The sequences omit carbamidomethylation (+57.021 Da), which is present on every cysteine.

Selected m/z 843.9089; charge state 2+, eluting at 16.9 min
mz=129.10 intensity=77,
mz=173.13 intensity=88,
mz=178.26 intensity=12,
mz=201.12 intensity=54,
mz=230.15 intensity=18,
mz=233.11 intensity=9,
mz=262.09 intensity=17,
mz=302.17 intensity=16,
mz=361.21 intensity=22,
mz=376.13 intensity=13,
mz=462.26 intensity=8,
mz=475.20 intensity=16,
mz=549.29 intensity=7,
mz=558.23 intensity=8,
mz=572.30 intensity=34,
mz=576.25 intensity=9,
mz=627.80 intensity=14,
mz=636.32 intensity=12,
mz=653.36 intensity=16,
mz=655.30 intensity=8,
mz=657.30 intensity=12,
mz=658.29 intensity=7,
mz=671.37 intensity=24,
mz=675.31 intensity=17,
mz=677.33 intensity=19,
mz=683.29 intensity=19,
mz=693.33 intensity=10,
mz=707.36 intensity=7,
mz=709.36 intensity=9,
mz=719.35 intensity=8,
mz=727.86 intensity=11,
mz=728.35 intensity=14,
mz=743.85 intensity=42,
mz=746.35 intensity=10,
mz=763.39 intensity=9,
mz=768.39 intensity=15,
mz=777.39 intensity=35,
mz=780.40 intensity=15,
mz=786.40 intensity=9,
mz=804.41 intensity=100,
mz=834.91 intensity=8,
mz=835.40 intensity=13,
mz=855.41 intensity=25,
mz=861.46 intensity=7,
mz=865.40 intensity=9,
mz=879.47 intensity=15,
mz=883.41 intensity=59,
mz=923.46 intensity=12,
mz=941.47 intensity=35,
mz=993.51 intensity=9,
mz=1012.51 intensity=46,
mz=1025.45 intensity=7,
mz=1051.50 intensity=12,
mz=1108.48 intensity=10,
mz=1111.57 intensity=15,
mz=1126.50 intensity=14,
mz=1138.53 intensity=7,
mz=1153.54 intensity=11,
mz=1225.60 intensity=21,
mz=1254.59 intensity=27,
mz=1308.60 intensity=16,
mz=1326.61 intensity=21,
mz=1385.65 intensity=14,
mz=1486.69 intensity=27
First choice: SITCNVAHPASSTKVD - highly likely
Monoisotopic mass: 1685.8043 Da | Explained intensity: 74% | Cleavages seen: 13 of 15 | Neutral mass: 1685.803 Da
What each peak is:
mz,ion
173.13,a2
201.12,b2
230.15,int(TK)
233.11,y2
262.09,int(TC)
302.17,b3
361.21,y3
376.13,int(TCN)
462.26,y4
475.20,int(TCNV)
549.29,y5
558.23,b5-H2O
572.30,int(PASSTK)
576.25,b5
636.32,y6
655.30,b13-NH3^2
657.30,b6-H2O
658.29,b6-NH3
675.31,b6
693.33,y13^2
707.36,y7
727.86,b14^2
728.35,b7-H2O
743.85,y14^2
746.35,b7
768.39,b15-H2O^2
777.39,b15^2
786.40,y8-H2O
804.41,y8
834.91,p-H2O^2
835.40,p-NH3^2
855.41,a8
865.40,b8-H2O
883.41,b8
923.46,y9-H2O
941.47,y9
1012.51,y10
1051.50,b10
1111.57,y11
1138.53,b11
1308.60,b13-H2O
1326.61,b13
1385.65,y13
1486.69,y14

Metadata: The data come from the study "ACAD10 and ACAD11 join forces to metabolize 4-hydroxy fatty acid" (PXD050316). In terms of species, the sample is from Homo sapiens. Sample conditions: material: cell lysate affinity pull-down; extract: anti-HA pull-down. Digested with Glu-C. Instrument and fragmentation method: Orbitrap Fusion Lumos, HCD.